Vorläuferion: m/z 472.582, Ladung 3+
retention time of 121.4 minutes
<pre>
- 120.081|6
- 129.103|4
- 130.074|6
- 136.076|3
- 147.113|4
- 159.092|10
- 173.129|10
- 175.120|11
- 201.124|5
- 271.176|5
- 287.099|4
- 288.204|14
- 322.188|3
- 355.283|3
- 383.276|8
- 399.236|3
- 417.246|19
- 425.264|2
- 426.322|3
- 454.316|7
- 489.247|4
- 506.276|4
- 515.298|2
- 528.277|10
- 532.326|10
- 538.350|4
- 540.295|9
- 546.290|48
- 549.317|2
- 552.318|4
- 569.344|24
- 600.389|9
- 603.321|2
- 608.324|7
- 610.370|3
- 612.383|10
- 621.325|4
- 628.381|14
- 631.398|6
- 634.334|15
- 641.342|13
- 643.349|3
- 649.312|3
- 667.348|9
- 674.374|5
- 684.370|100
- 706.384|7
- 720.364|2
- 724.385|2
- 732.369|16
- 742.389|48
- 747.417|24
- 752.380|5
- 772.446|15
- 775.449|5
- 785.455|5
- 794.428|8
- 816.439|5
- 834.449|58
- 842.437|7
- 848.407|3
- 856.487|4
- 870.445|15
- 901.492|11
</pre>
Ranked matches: {"RLLADDWEELR": 0.99}
Mods: none
Chemical formula: C62H98N18O20
Theoretical neutral mass: 1414.7205 Da
Cleavages seen: 8 of 10
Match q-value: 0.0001
From protein: Putative ubiquitin (BN1205_003330, B6KH70)
Residues: 156-166
Measured neutral mass: 1414.724 Da
Fragment ions: [(159.09, "W immonium"), (175.12, "y_1"), (271.18, "y_2-17"), (288.20, "y_2"), (355.28, "a_3"), (383.28, "b_3"), (399.24, "y_3-18"), (417.25, "y_3"), (426.32, "a_4"), (454.32, "b_4"), (528.28, "y_4-18"), (546.29, "y_4"), (552.32, "b_5-17"), (569.34, "b_5"), (667.35, "b_6-17"), (684.37, "b_6"), (732.37, "y_5"), (870.45, "b_7")]

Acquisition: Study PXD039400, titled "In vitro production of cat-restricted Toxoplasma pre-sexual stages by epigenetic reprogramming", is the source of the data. The study covers Homo sapiens and Toxoplasma gondii RH. Sample details: strain: RH AP2XII-1 mAID / AP2XI-2 mAID; material: infected human foreskin fibroblast cells; genotype: AP2XII-1 and AP2XI-2 conditional double knockdown (auxin-inducible degron); treatment: indole-3-acetic acid (AP2 depletion); time: 48 h; medium: DMEM with 10% fetal bovine serum. enzyme=trypsin. Data acquired on Q Exactive HF.